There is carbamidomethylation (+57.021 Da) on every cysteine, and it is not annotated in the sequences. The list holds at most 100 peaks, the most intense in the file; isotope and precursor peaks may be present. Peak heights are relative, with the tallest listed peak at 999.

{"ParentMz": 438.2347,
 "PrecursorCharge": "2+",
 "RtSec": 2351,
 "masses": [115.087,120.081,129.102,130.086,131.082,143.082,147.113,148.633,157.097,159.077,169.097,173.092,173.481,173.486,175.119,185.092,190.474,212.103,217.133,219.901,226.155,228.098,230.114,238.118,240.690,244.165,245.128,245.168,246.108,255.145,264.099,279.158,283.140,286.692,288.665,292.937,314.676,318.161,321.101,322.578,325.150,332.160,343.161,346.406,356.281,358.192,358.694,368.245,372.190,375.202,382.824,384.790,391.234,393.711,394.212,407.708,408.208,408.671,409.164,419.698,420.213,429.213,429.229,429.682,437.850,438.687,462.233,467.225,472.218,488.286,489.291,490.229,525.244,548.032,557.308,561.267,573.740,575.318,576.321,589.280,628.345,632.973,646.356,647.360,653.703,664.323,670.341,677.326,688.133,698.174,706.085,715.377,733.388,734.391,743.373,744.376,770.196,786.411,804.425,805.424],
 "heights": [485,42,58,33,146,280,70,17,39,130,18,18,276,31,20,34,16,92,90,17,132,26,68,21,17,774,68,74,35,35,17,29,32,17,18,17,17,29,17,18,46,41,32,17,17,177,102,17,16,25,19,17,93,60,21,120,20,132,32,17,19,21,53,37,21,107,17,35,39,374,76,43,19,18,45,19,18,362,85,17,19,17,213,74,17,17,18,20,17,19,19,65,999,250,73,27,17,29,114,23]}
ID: AASASPFPK
P(correct): 0.99
Next best: -
Elemental formula: C40H62N10O12; Mass error: -0.0 ppm; Intensity explained: 78%; Backbone bonds with an ion: 8 of 8; Organism: Chlamydomonas reinhardtii; Precursor neutral mass: 874.455 Da; Termini: one end was not made by the enzyme; Stretches of unproven order: none
Matched peaks:
- y7, 733.388
- y2, 244.165
- a2, 115.087
- y4, 488.286
- y5, 575.318
- b2, 143.082
- y7 isotope, 734.391
- y6, 646.356
- y7-H2O 2+, 358.192
- int. AS-CO, 131.082
- y2-H2O, 226.155
- int. AS, 159.077
- y8, 804.425
- y7-H2O 2+ isotope, 358.694
- y3, 391.234
- b3-H2O, 212.103
- int. PF-CO, 217.133
- y5 isotope, 576.321
- y4 isotope, 489.291
- y2 isotope, 245.168
- y6 isotope, 647.360
- y1, 147.113
- b3, 230.114
- int. PF, 245.128
- y7-H2O, 715.377
- y8-H2O 2+, 393.711
- y1-H2O, 129.102
- precursor-H2O 2+, 429.229
- y5-H2O, 557.308
- F immonium, 120.081
- int. SPF, 332.160
- int. SP-CO, 157.097
- b6-H2O, 467.225
- int. SAS, 246.108
- int. SP, 185.092
- y1-NH3, 130.086
- int. SASP, 343.161
- b4-H2O, 283.140
- y5-H2O 2+, 279.158
- y8-H2O, 786.411
- int. SAS-H2O, 228.098
- y8 isotope, 805.424
- int. SPFP, 429.213
- y8-H2O 2+ isotope, 394.212
- y6-H2O, 628.345
- y6-H2O 2+, 314.676

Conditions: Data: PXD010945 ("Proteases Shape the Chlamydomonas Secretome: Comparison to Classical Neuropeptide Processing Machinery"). This one is from Chlamydomonas reinhardtii. Sample conditions: material: soluble secretome of mating gametes; extract: SDS-PAGE gel slice, tryptic digest. Cleaved with trypsin. Fragmentation: HCD; instrument: Orbitrap Fusion.